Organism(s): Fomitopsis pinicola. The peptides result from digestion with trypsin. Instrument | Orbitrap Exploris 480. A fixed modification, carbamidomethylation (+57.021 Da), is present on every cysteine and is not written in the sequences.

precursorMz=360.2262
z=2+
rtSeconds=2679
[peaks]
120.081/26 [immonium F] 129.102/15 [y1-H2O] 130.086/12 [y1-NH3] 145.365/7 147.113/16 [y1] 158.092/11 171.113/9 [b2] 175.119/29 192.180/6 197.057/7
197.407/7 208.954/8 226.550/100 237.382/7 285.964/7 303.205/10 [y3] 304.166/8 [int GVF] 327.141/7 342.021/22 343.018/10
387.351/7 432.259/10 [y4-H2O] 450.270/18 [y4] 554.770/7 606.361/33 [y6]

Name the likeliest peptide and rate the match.
LGVFGVK (confidence 98%)

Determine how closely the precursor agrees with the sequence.
The deviation from the calculated m/z of 360.2262 is +0.1 ppm.